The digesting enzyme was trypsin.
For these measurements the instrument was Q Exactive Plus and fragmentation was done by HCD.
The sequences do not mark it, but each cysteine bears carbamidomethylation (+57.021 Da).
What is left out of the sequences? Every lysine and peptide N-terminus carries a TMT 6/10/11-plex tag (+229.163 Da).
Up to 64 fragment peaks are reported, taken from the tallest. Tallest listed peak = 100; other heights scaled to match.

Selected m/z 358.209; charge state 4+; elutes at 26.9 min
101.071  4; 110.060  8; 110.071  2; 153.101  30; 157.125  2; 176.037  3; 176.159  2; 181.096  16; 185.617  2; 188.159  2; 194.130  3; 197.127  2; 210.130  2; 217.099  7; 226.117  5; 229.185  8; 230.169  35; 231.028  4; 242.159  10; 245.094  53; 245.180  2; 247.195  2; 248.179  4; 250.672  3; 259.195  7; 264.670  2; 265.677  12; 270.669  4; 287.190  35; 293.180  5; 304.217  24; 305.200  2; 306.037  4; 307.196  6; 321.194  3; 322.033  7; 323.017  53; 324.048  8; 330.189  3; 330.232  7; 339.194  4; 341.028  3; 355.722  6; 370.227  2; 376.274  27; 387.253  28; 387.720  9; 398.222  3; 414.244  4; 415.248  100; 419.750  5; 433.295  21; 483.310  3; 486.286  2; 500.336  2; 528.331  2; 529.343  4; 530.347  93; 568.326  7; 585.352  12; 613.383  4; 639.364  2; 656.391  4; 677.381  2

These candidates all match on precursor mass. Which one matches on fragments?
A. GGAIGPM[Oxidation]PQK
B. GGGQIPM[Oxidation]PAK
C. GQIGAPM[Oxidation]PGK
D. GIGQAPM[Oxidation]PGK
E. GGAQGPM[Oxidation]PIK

C, sequence GQIGAPM[Oxidation]PGK. Tally of matched b and y ions: 5 for A, 2 for B, 12 for C, 10 for D and 4 for E.

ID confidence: 0.99
Labelled peaks: 376.274: y1 | 433.295: y2 | 530.347: y3 | 265.677: y3²⁺ | 677.381: y4 | 339.194: y4²⁺ | 387.720: y5²⁺ | 287.190: b1 | 415.248: b2 | 528.331: b3 | 585.352: b4 | 656.391: b5 | 613.383: y4-CH4SO | 307.196: y4-CH4SO²⁺ | 355.722: y5-CH4SO²⁺ | 398.222: b2-NH3 | 568.326: b4-NH3 | 639.364: b5-NH3 | 259.195: a1 | 387.253: a2 | 500.336: a3 | 217.099: internal PM[Oxidation]-CO | 226.117: internal GAP | 245.094: internal PM[Oxidation] | 101.071: immonium Q | 230.169: cleaved tag